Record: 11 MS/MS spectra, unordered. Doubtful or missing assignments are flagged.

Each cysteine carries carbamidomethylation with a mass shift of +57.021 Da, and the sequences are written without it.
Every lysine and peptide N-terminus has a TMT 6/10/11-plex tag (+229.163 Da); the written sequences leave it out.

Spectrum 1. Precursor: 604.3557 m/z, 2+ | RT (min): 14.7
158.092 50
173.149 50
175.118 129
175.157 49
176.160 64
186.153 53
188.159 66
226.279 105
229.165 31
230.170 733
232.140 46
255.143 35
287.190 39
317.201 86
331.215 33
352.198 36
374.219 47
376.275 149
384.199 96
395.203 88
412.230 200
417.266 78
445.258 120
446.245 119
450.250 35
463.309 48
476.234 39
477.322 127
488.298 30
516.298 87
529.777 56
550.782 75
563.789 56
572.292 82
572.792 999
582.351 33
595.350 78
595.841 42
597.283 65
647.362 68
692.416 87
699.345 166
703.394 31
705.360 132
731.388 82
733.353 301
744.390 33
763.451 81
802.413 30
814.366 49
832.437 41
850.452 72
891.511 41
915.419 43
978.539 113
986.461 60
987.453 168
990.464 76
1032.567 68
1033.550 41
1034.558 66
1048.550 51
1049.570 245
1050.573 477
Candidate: SGAASQTK
How sure: near certain
Precursor mass error: -0.5 ppm | Matched intensity: 27% | Protein's organism: Homo sapiens | Precursor neutral mass: 1206.697 Da
Fragment matches:
cleaved tag	230.170
b1	317.201
b2	374.219
y1	376.275
a3	417.266
b3	445.258
y2	477.322
b4	516.298
precursor-H2O 2+	595.350
precursor-NH3 2+	595.841
y4	692.416
a6	703.394
b6	731.388
y5	763.451
b7	832.437
y7	891.511

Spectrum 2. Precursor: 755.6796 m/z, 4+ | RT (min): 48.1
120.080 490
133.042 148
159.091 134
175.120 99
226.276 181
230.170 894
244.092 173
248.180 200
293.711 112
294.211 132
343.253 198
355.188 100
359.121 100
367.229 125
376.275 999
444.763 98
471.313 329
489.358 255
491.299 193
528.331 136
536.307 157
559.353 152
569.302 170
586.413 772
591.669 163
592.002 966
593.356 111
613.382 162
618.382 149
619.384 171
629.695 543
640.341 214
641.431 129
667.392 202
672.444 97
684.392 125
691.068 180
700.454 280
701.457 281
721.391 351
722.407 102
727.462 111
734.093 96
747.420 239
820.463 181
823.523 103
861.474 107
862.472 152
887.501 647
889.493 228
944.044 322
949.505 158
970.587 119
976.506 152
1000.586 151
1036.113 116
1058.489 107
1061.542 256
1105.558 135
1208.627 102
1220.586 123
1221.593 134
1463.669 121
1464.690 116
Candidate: KEGDKINEGDLIAEVETDK
How sure: near certain
Precursor mass error: -0.1 ppm | Matched intensity: 43% | Protein's organism: Homo sapiens | Precursor neutral mass: 3018.689 Da
Fragment matches:
cleaved tag	230.170
y1	376.275
b4 2+	444.763
y2	491.299
b10 3+	592.002
b11 3+	629.695
b12 3+	667.392
b13 3+	691.068
y4	721.391
b14 3+	734.093
y5	820.463
b10 2+	887.501
b11 2+	944.044
y6	949.505
b12 2+	1000.586
b13 2+	1036.113
y18-NH3 2+	1208.627

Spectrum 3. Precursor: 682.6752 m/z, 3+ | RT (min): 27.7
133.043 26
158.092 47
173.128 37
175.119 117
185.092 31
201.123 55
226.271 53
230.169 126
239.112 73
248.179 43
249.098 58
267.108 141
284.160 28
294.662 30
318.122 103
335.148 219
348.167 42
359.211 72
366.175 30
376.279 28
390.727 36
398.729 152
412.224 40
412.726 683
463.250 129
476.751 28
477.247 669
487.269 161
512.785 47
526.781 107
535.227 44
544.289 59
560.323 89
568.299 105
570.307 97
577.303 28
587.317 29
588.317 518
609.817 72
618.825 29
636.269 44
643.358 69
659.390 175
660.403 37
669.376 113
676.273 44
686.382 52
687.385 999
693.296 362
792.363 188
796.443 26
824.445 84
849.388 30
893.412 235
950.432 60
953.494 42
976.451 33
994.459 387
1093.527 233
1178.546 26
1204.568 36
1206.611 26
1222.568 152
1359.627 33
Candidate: EQTVHEVTTVGTAECR
How sure: near certain
Precursor mass error: -0.6 ppm | Matched intensity: 86% | Protein's organism: Homo sapiens | Precursor neutral mass: 2045.004 Da
Fragment matches:
imm. C(cam)	133.043
y1-NH3	158.092
TV-CO internal	173.128
y1	175.119
TV internal	201.123
cleaved tag	230.169
HE-CO internal	239.112
HE-H2O internal	249.098
HE internal	267.108
y2-NH3	318.122
y2	335.148
VHE-H2O internal	348.167
b1	359.211
VHE internal	366.175
b5 2+	412.726
b6 2+	477.247
b2	487.269
b7 2+	526.781
y4	535.227
a3	560.323
b8-H2O 2+	568.299
b3-H2O	570.307
b8 2+	577.303
b3	588.317
b9-H2O 2+	618.825
y5	636.269
a4	659.390
b4-H2O	669.376
y6-NH3	676.273
b4	687.385
y6	693.296
y7	792.363
a5	796.443
b5	824.445
y8	893.412
b6	953.494
y9-H2O	976.451
y9	994.459
y10	1093.527
y11-H2O	1204.568
y11	1222.568
y12	1359.627

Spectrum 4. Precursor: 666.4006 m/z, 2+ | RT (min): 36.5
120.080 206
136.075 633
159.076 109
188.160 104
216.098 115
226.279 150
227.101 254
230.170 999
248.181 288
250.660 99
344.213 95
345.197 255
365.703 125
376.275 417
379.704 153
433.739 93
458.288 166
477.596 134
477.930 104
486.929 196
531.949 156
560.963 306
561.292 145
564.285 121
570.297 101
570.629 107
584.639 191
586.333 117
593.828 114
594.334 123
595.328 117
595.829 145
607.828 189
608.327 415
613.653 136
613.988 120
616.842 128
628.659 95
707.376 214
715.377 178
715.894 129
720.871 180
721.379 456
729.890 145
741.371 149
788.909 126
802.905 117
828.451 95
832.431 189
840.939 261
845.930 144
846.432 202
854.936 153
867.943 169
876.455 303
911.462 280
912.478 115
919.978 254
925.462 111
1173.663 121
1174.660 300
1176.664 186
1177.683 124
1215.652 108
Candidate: NELEQLK
How sure: toss-up
Lower-ranked matches: DLQELQK [long shot]
Precursor neutral mass: 1330.787 Da
Fragment matches (first sequence):
cleaved tag	230.170
b1	344.213
y1	376.275
b3	586.333
b4	715.377

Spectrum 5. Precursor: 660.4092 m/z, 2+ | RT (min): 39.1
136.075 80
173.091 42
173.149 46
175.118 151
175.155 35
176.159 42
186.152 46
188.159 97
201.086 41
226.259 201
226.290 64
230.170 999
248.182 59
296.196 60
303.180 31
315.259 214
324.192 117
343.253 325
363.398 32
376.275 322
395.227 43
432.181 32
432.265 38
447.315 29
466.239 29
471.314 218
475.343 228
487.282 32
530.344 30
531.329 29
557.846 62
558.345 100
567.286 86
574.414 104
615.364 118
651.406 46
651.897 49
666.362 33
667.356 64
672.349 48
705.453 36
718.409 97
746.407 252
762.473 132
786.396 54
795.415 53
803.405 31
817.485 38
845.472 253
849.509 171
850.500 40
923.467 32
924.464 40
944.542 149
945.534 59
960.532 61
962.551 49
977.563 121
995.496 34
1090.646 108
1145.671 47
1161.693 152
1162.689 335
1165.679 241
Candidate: LQSGMVVK
How sure: near certain
Precursor mass error: -0.8 ppm | Matched intensity: 57% | Protein's organism: Homo sapiens | Precursor neutral mass: 1318.804 Da
Fragment matches:
cleaved tag	230.170
a1	315.259
b1	343.253
y1	376.275
b2	471.314
y2	475.343
a3	530.344
b3	558.345
y3	574.414
b4	615.364
precursor-H2O 2+	651.406
precursor-NH3 2+	651.897
y4	705.453
a5	718.409
b5	746.407
y5	762.473
b6	845.472
y6	849.509
b7	944.542
y7-NH3	960.532
y7	977.563

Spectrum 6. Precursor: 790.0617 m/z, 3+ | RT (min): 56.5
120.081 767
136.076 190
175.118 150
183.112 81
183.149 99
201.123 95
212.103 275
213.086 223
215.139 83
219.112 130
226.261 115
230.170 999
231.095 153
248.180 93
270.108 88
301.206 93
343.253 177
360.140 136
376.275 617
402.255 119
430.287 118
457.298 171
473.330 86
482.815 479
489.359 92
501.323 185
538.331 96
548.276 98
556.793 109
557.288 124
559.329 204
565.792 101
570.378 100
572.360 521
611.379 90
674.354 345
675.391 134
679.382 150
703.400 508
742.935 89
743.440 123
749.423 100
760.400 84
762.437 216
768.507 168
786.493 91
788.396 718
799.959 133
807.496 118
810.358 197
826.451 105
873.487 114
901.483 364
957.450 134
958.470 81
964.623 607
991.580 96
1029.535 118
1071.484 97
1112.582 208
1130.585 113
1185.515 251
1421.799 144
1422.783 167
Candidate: TCGFDFGGNIIMFSTDK
How sure: near certain
Precursor mass error: -0.5 ppm | Matched intensity: 26% | Protein's organism: Homo sapiens | Precursor neutral mass: 2367.163 Da
Fragment matches:
imm. F	120.081
cleaved tag	230.170
y1	376.275
b3	548.276
y4	679.382
b5	810.358
y5	826.451
b6	957.450
b8	1071.484
b9	1185.515

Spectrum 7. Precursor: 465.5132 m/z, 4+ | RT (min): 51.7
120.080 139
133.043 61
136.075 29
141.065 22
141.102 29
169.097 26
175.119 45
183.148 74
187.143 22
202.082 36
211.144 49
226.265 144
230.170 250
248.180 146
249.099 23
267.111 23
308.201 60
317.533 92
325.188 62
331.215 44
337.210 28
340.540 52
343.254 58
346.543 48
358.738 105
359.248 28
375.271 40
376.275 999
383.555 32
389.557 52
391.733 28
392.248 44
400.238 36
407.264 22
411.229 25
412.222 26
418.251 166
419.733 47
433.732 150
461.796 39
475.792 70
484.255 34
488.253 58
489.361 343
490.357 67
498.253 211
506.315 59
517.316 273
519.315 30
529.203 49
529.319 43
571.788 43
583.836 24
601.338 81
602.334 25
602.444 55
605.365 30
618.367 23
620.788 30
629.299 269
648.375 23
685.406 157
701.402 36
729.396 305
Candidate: EELQHEFDLLK
How sure: near certain
Precursor mass error: -0.3 ppm | Matched intensity: 55% | Protein's organism: Homo sapiens | Precursor neutral mass: 1858.024 Da
Fragment matches:
imm. F	120.080
cleaved tag	230.170
HE-H2O internal	249.099
HE internal	267.111
a1	331.215
y1-NH3	359.248
y1	376.275
b5 2+	433.732
b2	488.253
y2	489.361
b6 2+	498.253
HEFD internal	529.203
b7 2+	571.788
b3	601.338
y3	602.444
b8-NH3 2+	620.788
b8 2+	629.299
a4	701.402
b4	729.396

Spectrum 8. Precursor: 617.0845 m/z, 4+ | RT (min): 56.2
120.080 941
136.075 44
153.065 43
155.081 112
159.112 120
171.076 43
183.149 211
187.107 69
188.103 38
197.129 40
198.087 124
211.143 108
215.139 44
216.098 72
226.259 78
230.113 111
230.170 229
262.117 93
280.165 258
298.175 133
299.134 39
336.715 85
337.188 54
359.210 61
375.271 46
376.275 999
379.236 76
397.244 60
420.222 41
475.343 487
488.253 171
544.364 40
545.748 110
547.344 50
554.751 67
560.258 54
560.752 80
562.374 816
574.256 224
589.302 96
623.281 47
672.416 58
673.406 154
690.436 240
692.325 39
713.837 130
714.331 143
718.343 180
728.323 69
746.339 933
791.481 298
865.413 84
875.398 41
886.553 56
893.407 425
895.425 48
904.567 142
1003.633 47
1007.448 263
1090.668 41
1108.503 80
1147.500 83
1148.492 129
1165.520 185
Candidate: EEEEFNTGPLSVLTQSVK
How sure: near certain
Precursor mass error: -0.6 ppm | Matched intensity: 86% | Protein's organism: Homo sapiens | Precursor neutral mass: 2464.309 Da
Fragment matches:
imm. F	120.080
GP internal	155.081
SV-CO internal	159.112
PL-CO internal	183.149
SV internal	187.107
NT-CO internal	188.103
LT-H2O internal	197.129
NT-H2O internal	198.087
PL internal	211.143
LT internal	215.139
NT internal	216.098
TQ internal	230.113
cleaved tag	230.170
FN internal	262.117
PLS-H2O internal	280.165
PLS internal	298.175
y4-H2O 2+	336.715
b1	359.210
y1	376.275
PLSV internal	397.244
y2	475.343
b2	488.253
y3-H2O	544.364
y3	562.374
a3	589.302
y4-H2O	672.416
y4-NH3	673.406
y4	690.436
a4	718.343
b4-H2O	728.323
b4	746.339
y5	791.481
a5	865.413
b5-H2O	875.398
y6-H2O	886.553
b5	893.407
y6	904.567
y7	1003.633
b6	1007.448
y8	1090.668
b7	1108.503
b8-H2O	1147.500
b8-NH3	1148.492
b8	1165.520

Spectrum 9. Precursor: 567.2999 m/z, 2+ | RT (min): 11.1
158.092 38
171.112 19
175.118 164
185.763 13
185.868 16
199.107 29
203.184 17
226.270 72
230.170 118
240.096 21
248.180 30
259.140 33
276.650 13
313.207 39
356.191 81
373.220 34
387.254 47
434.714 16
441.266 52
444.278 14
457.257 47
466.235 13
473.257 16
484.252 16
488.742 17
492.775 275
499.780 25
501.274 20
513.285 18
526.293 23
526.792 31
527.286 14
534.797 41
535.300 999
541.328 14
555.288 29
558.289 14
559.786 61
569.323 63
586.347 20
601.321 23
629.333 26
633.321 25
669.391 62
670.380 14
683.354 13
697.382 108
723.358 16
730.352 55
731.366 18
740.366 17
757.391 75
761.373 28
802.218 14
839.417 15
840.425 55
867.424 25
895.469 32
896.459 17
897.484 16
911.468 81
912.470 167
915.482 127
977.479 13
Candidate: M(+15.99)QQQPTR
How sure: near certain
Precursor mass error: -0.8 ppm | Matched intensity: 54% | Protein's organism: Homo sapiens | Precursor neutral mass: 1132.585 Da
Fragment matches:
y1-NH3	158.092
y1	175.118
cleaved tag	230.170
y2-NH3	259.140
y3-NH3	356.191
y3	373.220
b2-CH4SO	441.266
y4-NH3	484.252
y4	501.274
precursor-CH4SO 2+	535.300
precursor-H2O 2+	558.289
b3-CH4SO	569.323
y5	629.333
b3	633.321
b4-CH4SO	697.382
y6-NH3	740.366
y6	757.391
b4	761.373
b5-H2O	840.425

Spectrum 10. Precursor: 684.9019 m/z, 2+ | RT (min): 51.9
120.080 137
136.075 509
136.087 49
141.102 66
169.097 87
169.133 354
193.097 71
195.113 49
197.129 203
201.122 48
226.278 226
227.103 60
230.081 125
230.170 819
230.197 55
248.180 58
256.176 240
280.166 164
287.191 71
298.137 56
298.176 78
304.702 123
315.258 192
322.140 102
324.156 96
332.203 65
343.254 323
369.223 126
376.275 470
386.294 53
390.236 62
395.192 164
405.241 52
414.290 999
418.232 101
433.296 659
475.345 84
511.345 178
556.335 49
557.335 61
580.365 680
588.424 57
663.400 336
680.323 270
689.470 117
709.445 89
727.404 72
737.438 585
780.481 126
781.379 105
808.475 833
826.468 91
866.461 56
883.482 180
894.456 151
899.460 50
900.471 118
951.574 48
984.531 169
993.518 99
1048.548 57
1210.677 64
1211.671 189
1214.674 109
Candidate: GMFDTLVK
How sure: very likely
Precursor mass error: +0.3 ppm | Matched intensity: 22% | Protein's organism: Homo sapiens | Precursor neutral mass: 1367.789 Da
Fragment matches:
imm. F	120.080
cleaved tag	230.170
b1	287.191
y1	376.275
a2	390.236
b2	418.232
y2	475.345
y3	588.424
b4	680.323
y4	689.470
b5	781.379
a6	866.461
b6	894.456
y6	951.574
b7	993.518

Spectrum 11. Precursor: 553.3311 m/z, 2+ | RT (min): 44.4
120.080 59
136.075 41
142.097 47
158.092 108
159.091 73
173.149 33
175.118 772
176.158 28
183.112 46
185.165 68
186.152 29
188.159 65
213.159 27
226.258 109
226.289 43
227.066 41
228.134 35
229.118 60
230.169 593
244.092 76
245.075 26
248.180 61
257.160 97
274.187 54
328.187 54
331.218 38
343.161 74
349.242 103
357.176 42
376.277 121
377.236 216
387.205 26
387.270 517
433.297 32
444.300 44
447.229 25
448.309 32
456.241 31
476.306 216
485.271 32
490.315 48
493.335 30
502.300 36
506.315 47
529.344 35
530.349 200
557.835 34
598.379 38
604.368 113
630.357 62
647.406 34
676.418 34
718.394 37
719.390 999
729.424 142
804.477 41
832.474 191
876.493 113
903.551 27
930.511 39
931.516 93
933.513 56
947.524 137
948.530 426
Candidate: FVQDLVR
How sure: near certain
Precursor mass error: -1.6 ppm | Matched intensity: 67% | Protein's organism: Homo sapiens | Precursor neutral mass: 1104.648 Da
Fragment matches:
imm. F	120.080
y1-NH3	158.092
y1	175.118
LV-CO internal	185.165
LV internal	213.159
VQ internal	228.134
DL internal	229.118
cleaved tag	230.169
QD internal	244.092
y2-NH3	257.160
y2	274.187
DLV internal	328.187
VQD internal	343.161
a1	349.242
QDL internal	357.176
b1	377.236
y3	387.270
a2	448.309
VQDL internal	456.241
b2	476.306
y4-NH3	485.271
y4	502.300
b3	604.368
y5	630.357
b4	719.390
y6	729.424
a5	804.477
b5	832.474

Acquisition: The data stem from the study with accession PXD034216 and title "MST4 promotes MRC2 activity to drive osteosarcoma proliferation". Organism: Homo sapiens. Cleavage enzyme: trypsin. The spectra come from Orbitrap Fusion, and fragmentation was by HCD.